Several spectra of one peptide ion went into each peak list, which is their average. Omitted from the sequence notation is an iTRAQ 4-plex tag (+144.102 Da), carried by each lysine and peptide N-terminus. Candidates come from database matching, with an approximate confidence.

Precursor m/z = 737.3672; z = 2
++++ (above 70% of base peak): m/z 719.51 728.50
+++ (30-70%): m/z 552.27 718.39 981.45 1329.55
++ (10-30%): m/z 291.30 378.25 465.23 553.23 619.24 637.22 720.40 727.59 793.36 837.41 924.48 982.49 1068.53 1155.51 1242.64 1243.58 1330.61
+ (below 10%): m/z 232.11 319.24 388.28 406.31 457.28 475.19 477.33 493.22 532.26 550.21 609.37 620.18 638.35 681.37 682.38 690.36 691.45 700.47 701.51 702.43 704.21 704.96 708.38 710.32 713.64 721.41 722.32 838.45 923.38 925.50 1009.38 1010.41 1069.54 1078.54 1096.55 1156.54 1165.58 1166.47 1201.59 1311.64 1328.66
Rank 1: SSSSGSVGESSSK (prob. 0.99)
Modified residues: only the fixed ones
Elemental formula: C52[13C]6H100N16[15N]2O26
Backbone bonds with an ion: 10 of 12
Order taken from the database: V7-G8, S12-K13
Interpreted peaks: 232.11 [b1], 291.30 [y1 or a2], 319.24 [b2], 378.25 [y2], 388.28 [b3-H2O], 406.31 [b3], 465.23 [y3], 475.19 [b4-H2O], 493.22 [b4], 532.26 [b5-H2O], 550.21 [b5], 552.27 [y4], 553.23 [y4 iso1], 619.24 [b6-H2O], 620.18 [b6-H2O iso1], 637.22 [b6], 638.35 [b6 iso1], 681.37 [y5], 682.38 [y5 iso1], 708.38 [a7], 718.39 [b7-H2O], 728.50 [p-H2O++], 793.36 [b8], 837.41 [y7], 838.45 [y7 iso1], 924.48 [y8], 925.50 [y8 iso1], 981.45 [y9], 982.49 [y9 iso1], 1009.38 [b10], 1010.41 [b10 iso1], 1068.53 [y10], 1069.54 [y10 iso1], 1078.54 [b11-H2O], 1096.55 [b11], 1155.51 [y11], 1156.54 [y11 iso1], 1165.58 [b12-H2O], 1242.64 [y12], 1243.58 [y12 iso1]

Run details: The sample comes from Arabidopsis thaliana. Precursors were fragmented using CID. Low-resolution MS/MS; allow 0.5 m/z on fragment masses.